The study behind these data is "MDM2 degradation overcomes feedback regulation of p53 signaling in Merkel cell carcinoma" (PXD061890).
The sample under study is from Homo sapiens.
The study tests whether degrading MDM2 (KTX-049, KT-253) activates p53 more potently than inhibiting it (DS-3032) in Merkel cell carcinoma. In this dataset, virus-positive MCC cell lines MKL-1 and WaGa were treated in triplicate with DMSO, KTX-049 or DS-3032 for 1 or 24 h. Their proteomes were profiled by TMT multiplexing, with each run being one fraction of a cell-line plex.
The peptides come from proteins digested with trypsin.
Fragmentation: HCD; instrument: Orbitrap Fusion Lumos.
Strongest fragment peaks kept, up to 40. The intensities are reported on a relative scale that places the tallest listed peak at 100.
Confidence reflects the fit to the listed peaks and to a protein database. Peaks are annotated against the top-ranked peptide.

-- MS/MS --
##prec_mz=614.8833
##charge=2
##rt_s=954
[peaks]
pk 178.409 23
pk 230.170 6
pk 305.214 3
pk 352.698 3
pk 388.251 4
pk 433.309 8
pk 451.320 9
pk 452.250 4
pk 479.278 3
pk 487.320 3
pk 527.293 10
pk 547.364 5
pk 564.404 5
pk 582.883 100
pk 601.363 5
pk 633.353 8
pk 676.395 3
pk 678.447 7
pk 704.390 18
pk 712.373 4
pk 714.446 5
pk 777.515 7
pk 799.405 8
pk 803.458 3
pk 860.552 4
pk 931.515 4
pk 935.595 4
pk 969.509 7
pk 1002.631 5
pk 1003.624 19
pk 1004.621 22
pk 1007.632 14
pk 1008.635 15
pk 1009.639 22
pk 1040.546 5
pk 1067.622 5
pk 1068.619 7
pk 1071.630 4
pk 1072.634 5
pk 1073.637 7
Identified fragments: b5 at 860.55, b2-H2O at 487.32, tag ion at 305.21
Putative IDs:
  [+304.2071]-SLLLEPPR - tentative